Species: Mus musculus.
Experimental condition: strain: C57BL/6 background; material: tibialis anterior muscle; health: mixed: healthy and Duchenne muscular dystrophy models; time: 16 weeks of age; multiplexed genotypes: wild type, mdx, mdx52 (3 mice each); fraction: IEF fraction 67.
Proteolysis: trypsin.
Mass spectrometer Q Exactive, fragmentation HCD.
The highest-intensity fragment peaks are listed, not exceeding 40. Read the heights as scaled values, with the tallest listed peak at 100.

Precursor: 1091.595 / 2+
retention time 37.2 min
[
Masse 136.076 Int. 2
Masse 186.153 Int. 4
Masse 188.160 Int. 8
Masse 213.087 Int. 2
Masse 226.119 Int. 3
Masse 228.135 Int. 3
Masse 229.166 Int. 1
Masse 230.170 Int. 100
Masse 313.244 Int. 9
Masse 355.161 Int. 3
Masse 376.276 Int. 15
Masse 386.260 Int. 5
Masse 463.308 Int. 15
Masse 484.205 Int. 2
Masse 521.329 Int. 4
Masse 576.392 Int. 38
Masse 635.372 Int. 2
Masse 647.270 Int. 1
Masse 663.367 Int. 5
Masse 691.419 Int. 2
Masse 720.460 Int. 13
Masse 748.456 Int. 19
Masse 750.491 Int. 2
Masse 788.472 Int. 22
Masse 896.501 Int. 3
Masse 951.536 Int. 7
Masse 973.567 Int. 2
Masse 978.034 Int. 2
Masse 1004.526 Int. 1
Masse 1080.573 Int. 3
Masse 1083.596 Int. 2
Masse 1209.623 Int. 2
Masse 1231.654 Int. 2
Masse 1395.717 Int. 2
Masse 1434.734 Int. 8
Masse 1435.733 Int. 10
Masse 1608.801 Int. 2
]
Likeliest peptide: LNYK(tmt)PQEEYPDLSK(tmt)
Certainty: 99%
Modified residues: a TMT 6/10/11-plex tag on K4 and a TMT 6/10/11-plex tag on K14; Chemical formula: C94[13C]8H158N20[15N]2O30; Bond coverage: 11 of 13; Organism: Mus musculus; Precursor neutral mass: 2181.175 Da
Assigned peaks:
[
Masse 136.076 Int. 2 immonium Y
Masse 186.153 Int. 4 none
Masse 188.160 Int. 8 none
Masse 213.087 Int. 2 int. PD
Masse 226.119 Int. 3 int. PQ
Masse 228.135 Int. 3 b2
Masse 229.166 Int. 1 none
Masse 230.170 Int. 100 whole tag
Masse 313.244 Int. 9 none
Masse 355.161 Int. 3 int. PQE
Masse 376.276 Int. 15 y1
Masse 386.260 Int. 5 none
Masse 463.308 Int. 15 y2
Masse 484.205 Int. 2 int. PQEE
Masse 521.329 Int. 4 int. YK(tmt)
Masse 576.392 Int. 38 y3
Masse 635.372 Int. 2 int. NYK(tmt)
Masse 647.270 Int. 1 int. PQEEY
Masse 663.367 Int. 5 none
Masse 691.419 Int. 2 y4
Masse 720.460 Int. 13 a4
Masse 748.456 Int. 19 b4
Masse 750.491 Int. 2 none
Masse 788.472 Int. 22 y5
Masse 896.501 Int. 3 y11^2
Masse 951.536 Int. 7 y6
Masse 973.567 Int. 2 b6
Masse 978.034 Int. 2 y12^2
Masse 1004.526 Int. 1 none
Masse 1080.573 Int. 3 y7
Masse 1083.596 Int. 2 none
Masse 1209.623 Int. 2 y8
Masse 1231.654 Int. 2 b8
Masse 1395.717 Int. 2 none
Masse 1434.734 Int. 8 y10
Masse 1435.733 Int. 10 y10 isotope
Masse 1608.801 Int. 2 none
]